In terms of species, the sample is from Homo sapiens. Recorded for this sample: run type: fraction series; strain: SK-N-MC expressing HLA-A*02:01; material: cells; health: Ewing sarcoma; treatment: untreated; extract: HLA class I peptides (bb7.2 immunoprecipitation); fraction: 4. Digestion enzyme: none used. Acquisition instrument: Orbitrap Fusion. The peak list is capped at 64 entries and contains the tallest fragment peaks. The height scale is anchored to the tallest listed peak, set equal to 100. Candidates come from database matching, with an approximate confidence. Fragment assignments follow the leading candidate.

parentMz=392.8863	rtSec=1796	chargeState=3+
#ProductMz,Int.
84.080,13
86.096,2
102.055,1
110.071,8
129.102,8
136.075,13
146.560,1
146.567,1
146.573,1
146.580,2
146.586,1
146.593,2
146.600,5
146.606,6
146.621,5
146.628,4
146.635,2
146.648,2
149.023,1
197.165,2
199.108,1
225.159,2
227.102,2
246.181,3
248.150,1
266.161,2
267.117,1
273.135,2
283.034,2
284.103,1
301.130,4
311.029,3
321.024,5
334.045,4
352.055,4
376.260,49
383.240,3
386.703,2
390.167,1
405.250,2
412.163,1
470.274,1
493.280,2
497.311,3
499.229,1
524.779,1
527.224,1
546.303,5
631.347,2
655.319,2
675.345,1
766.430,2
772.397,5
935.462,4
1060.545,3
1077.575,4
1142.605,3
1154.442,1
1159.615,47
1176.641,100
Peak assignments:
- p, 1176.641
- imm(Y), 136.075
- imm(K-NH3), 84.080
- imm(H), 110.071
- y4, 546.303
- y6, 772.397
- y7, 935.462
- y3, 383.240
- y2, 246.181
- y6 2+, 386.703
- imm(L/I), 86.096
- b5, 631.347
- b3, 405.250
- b2-NH3, 225.159
- y5, 675.345
- y8 2+, 524.779
- imm(E), 102.055
Best candidate: KLYPEYHKV
Est. probability: 90%
Molecular formula: C57H85N13O14
Precursor error: +2.7 ppm
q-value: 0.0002
Source protein: Oxidative stress-induced growth inhibitor 2 (OSGIN2, Q9Y236)
Location: 348-356
Observed mass: 1175.637 Da
Order not fixed by the main ion series: K8-V9